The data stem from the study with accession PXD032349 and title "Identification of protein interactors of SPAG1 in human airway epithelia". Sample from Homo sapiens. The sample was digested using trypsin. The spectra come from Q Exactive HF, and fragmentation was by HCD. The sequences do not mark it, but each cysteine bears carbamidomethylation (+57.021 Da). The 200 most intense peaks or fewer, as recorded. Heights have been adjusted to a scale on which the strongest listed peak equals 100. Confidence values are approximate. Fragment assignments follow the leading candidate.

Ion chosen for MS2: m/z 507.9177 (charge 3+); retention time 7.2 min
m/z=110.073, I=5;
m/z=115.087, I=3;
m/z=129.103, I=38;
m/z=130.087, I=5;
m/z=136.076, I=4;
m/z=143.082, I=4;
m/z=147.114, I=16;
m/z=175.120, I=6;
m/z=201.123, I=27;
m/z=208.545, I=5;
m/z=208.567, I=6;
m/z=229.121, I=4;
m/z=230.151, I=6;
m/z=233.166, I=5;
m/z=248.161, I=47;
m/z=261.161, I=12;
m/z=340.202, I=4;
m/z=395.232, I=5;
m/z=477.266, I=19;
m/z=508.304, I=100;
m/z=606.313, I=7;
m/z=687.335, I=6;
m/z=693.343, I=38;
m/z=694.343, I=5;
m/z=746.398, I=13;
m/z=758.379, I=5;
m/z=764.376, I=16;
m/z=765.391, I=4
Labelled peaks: [(147.114, "y1 +K"), (248.161, "y2 +T"), (477.266, "y4 +TQ"), (606.313, "y5 +E"), (693.343, "y6 +S"), (764.376, "y7 +A"), (229.121, "b2 +DL"), (687.335, "b6"), (758.379, "b7 +A"), (129.103, "y1-H2O"), (130.087, "y1-NH3"), (230.151, "y2-H2O"), (201.123, "a2"), (115.087, "internal AA-CO"), (143.082, "internal AA"), (694.343, "y6 isotope")]
Candidate sequences:
- DLKNSEAASETQTK (0.99)
Bond coverage: 8 of 13
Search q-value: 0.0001
Residues the ladder does not order: D1-L2, K3-E6, T11-Q12